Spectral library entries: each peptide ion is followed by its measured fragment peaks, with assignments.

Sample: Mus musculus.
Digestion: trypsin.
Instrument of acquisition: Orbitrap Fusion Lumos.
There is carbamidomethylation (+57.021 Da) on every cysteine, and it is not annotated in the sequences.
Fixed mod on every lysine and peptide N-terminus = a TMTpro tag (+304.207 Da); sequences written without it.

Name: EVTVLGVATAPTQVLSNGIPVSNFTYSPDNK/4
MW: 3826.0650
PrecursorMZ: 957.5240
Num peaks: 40
120.080 8 imm(F)
136.075 6 imm(Y)
169.133 9 PV-CO internal
197.128 6 PV internal
202.082 5 SN internal
230.170 10
305.214 10 intact tag
309.155 11 PTQ-H2O internal
327.167 21 PTQ internal
356.144 10
388.287 9
398.203 7 APTQ internal
426.234 16 PTQV internal
434.256 11 b1+
451.319 27 y1+
533.323 11 b2+
539.317 6 PTQVL internal
545.270 6 PVSNF internal
552.366 7
565.361 25 y2+
616.362 11 b3-H2O+
634.372 29 b3+
680.387 11 y3+
715.429 22 b4-H2O+
733.440 69 b4+
777.441 61 y4+
797.413 7
846.523 44 b5+
864.472 28 y5+
903.545 100 b6+
1002.613 44 b7+
1027.534 10 y6+
1073.650 19 b8+
1083.574 9
1128.582 10 y7+
1156.686 15 b9-H2O+
1174.697 8 b9+
1227.723 26 b10-H2O+
1245.734 6 b10+
1672.844 6 y12+
Confidence in the match: 99%

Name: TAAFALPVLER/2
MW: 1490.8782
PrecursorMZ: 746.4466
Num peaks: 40
110.071 6
120.080 9 imm(F)
136.075 5
159.091 12
175.119 15 y1+
197.128 6
230.170 11
285.086 5
305.214 12 intact tag
323.224 4
388.287 4
406.261 6 b1+
420.241 4
440.282 4
451.319 23
468.277 11
477.298 4 b2+
548.335 7 b3+
580.361 10
596.339 5 y5-NH3+
599.317 9
613.365 9 y5+
677.414 29
682.353 7
695.404 9 b4+
700.364 18
766.440 18 b5+
813.448 7
879.523 10 b6+
944.555 4 y8+
1015.505 9
1086.627 8 y10+
1144.546 6
1187.673 4
1262.717 5
1316.731 10
1319.737 4
1331.745 28
1335.758 100
1360.743 6
Confidence in the match: 99%

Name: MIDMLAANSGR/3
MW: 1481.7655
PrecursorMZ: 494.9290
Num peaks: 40
110.071 6
120.081 13
136.076 6
158.092 6 y1-NH3+
175.119 12 y1+
230.170 12
305.214 20 intact tag
404.282 8
416.189 6 y4-NH3+
418.298 15
420.241 13
433.215 15 y4+
433.273 6
434.256 7
436.255 20 b1+
451.320 37
452.283 10
504.252 32 y5+
508.341 63
517.311 7
531.382 7
533.325 19
549.339 9 b2+
566.325 10
575.289 57 y6+
579.379 6
604.362 15
620.336 6
621.425 17
630.394 8
637.363 9
661.383 15
664.365 100 b3+
688.373 12 y7+
720.421 9
730.405 30
748.415 31
767.411 7 a4+
795.405 38 b4+
843.485 6
Confidence in the match: 99%

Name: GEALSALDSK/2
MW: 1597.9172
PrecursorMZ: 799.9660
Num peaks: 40
110.071 28
173.149 7
175.118 7
230.170 75
232.176 16
254.149 7
305.214 47 intact tag
319.193 22
362.235 27 b1+
388.287 15
451.319 38 y1+
463.283 19 a2+
491.278 69 b2+
534.320 13 a3+
538.351 85 y2+
562.315 90 b3+
575.325 11
603.320 8
604.322 11
647.404 13 a4+
653.377 34 y3+
675.398 64 b4+
734.435 9 a5+
744.420 19 b5-H2O+
762.430 53 b5+
766.463 20 y4+
805.472 7 a6+
815.457 20 b6-H2O+
833.467 41 b6+
837.498 19 y5+
924.529 32 y6+
946.551 23 b7+
1037.614 16 y7+
1061.577 49 b8+
1108.647 10 y8+
1237.688 8 y9+
1294.713 8
1369.758 9
1425.794 7
1442.797 100
Confidence in the match: 99%

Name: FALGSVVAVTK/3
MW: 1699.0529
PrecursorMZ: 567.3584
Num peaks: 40
120.080 6 imm(F)
143.118 4 LG-CO internal
171.112 4 LG internal
175.119 5
230.170 9
255.145 10
272.171 8
305.214 8 intact tag
376.251 5
388.289 4
451.319 39 y1+
452.282 8 b1+
489.335 6
523.320 26 b2+
552.367 58 y2+
602.419 14
636.404 21 b3+
651.435 22 y3+
693.425 24 b4+
722.473 20 y4+
749.488 19
752.462 8 a5+
762.446 74 b5-H2O+
780.457 61 b5+
821.540 5 y5+
833.520 5
851.530 6 a6+
861.514 30 b6-H2O+
862.571 6
879.525 41 b6+
904.572 6
961.592 4
973.603 14
975.609 14
976.610 26
977.613 26
978.615 74
1004.606 13
1049.630 5 b8+
1133.736 100
Confidence in the match: 99%

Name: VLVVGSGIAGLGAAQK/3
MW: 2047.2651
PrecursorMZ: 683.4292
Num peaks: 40
141.102 5
212.103 8
230.170 9
284.124 7
305.214 11 intact tag
388.288 6
390.303 5
404.282 9 b1+
418.298 16
432.244 8
451.319 43 y1+
517.366 14 b2+
533.325 61
562.351 11 y2-NH3+
579.377 10 y2+
580.362 17
616.435 37 b3+
630.378 15
650.415 15 y3+
695.388 24
715.503 27 b4+
716.425 5
721.452 5 y4+
744.420 100
766.425 17
772.524 16 b5+
778.473 16 y5+
815.493 9
841.546 7 b6-H2O+
843.488 37
859.556 7 b6+
863.478 37
898.567 24 b7-H2O+
916.577 37 b7+
957.575 6
979.507 5
1029.661 10 b8+
1079.721 5
1100.698 5 b9+
1185.685 6
Confidence in the match: 99%